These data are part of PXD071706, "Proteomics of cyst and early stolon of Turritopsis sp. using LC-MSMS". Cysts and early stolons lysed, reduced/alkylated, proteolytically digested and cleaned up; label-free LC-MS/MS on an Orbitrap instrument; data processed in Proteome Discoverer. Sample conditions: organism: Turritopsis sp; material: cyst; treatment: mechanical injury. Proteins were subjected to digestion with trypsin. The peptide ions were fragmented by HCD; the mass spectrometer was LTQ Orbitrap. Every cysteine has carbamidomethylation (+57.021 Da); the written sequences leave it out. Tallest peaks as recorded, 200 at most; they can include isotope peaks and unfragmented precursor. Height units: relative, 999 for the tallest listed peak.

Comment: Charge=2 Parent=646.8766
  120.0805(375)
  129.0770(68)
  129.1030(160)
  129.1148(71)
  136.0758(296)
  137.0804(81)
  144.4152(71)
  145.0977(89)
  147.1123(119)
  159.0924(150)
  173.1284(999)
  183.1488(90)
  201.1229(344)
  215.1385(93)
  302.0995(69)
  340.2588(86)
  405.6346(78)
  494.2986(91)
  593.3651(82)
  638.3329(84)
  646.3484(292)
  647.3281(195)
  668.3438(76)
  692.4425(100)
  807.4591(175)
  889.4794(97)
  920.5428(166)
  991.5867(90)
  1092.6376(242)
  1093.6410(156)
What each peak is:
mz,ion
147.1123,y1 +K
494.2986,y4 +YAL
593.3651,y5 +V
692.4425,y6 +V
807.4591,y7 +D
920.5428,y8 +I
991.5867,y9 +A
1092.6376,y10 +T
201.1229,b2 +TV
129.1030,y1-H2O
173.1284,a2
136.0758,Y immonium
137.0804,Y immonium iso1
1093.6410,y10 iso1
What it could be:
#1 TVTAIDVVYALK, high
Formula: C60H101N13O18; Error: -0.1 ppm; Backbone bonds with an ion: 8 of 11; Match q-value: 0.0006; Neutral mass: 1291.739 Da